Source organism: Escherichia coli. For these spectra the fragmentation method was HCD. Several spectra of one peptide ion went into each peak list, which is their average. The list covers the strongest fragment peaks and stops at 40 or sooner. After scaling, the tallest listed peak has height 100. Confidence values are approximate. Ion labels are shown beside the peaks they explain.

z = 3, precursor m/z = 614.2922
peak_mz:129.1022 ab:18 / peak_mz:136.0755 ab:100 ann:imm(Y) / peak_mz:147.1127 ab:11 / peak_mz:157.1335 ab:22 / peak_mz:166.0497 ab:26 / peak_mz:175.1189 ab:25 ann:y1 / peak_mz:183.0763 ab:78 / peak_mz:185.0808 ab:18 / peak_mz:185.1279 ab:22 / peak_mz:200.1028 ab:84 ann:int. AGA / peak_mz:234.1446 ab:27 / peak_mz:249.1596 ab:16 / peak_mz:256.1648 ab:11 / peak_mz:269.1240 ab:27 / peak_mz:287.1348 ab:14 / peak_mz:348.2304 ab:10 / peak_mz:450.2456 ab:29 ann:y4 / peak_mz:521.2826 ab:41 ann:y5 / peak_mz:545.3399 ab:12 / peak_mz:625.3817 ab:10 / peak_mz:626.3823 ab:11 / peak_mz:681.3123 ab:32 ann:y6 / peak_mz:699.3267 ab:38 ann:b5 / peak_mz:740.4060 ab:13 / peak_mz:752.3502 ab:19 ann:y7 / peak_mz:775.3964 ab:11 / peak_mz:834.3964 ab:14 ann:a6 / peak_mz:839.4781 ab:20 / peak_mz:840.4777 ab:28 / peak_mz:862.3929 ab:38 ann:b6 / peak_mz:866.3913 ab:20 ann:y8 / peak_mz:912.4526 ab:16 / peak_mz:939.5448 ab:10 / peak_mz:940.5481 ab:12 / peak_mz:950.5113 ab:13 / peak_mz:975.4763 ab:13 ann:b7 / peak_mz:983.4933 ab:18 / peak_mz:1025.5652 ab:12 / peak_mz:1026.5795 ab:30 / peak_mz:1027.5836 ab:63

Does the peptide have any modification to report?
Yes - carbamidomethylation on C10.

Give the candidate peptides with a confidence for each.
RMFTYYLNAC(cam)AGAFR - secure

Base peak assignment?
m/z 136.0755 is identified as imm(Y), representing the immonium ion of tyrosine.

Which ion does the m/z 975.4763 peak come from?
The peak at m/z 975.4763 is b7: the first 7 residues (RMFTYYL), charge 1+.

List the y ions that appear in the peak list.
y1, y4, y5, y6, y7 and y8.

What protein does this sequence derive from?
Cyclopropane-fatty-acyl-phospholipid synthase (cfa, P0A9H7), residues 345 to 359.